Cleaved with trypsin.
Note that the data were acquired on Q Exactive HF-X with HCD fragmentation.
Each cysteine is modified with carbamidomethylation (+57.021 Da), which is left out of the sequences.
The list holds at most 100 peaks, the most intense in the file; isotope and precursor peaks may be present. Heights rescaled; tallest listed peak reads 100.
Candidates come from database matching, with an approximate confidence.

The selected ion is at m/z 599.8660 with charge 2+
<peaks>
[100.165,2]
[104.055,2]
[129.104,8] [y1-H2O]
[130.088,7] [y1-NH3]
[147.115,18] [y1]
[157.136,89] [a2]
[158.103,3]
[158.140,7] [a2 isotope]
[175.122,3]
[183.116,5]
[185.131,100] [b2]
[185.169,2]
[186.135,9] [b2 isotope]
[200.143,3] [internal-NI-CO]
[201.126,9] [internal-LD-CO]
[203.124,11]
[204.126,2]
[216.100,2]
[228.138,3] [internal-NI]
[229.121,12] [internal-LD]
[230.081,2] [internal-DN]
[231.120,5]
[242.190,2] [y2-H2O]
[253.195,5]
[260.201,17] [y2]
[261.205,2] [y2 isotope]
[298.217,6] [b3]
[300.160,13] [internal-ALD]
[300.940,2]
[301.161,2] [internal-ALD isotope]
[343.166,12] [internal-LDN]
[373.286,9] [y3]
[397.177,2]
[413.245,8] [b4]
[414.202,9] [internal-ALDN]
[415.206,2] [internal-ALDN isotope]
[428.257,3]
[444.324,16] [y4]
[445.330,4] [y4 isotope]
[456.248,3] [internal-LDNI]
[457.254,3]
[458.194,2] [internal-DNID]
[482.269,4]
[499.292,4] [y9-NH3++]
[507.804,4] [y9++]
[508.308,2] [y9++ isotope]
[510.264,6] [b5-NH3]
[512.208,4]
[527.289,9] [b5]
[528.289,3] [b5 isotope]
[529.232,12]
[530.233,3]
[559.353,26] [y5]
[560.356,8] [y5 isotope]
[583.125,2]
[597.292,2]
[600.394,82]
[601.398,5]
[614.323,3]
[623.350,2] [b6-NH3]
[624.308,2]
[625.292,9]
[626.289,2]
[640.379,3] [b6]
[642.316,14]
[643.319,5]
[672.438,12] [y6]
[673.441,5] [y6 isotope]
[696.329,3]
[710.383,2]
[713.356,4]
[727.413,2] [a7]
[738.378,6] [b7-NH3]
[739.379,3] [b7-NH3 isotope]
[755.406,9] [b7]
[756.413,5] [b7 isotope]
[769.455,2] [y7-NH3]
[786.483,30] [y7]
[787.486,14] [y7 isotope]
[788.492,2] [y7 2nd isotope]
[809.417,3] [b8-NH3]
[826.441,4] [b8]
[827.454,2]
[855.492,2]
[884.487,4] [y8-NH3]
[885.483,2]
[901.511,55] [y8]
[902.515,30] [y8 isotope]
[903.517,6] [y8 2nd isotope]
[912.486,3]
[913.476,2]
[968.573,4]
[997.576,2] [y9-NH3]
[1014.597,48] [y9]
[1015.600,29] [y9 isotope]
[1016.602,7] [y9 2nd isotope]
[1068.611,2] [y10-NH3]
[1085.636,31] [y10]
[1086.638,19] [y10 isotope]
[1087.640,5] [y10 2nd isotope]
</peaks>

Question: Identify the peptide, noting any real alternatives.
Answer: IALDNIDAIIK - firm, 99%

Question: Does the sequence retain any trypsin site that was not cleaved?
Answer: The peptide contains none.

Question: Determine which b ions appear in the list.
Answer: b2, b3, b4, b5, b6, b7 and b8.